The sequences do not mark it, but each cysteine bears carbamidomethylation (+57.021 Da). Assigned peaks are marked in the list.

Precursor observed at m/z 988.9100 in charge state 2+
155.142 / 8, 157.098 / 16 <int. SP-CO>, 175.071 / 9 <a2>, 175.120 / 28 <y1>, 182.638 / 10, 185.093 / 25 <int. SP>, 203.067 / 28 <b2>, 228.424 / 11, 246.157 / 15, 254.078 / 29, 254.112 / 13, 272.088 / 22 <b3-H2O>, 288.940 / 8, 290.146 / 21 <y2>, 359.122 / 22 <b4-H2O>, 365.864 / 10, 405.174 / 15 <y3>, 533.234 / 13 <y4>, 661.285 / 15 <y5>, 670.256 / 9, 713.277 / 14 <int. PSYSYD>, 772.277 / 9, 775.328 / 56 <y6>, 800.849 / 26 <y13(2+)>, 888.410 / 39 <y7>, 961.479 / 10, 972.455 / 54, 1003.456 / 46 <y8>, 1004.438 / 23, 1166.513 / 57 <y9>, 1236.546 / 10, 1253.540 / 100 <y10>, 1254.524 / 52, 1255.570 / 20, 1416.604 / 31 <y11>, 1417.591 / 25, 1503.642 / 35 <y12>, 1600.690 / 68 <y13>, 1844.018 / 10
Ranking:
#1 DSSSPSYSYDINQQDDR (0.99)
Modified residues: none | Matched intensity: 68% | Bond coverage: 14 of 16

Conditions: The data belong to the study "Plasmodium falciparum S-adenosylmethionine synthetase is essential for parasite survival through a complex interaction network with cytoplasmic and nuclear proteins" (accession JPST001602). Sample details: organism: Plasmodium falciparum; strain: NF54; extract: streptavidin pull-down of biotinylated proteins; method: nanoLC-MS/MS Orbitrap Exploris 480 DDA positive mode. The protein sample was treated with trypsin for digestion. MS/MS fragmentation: HCD.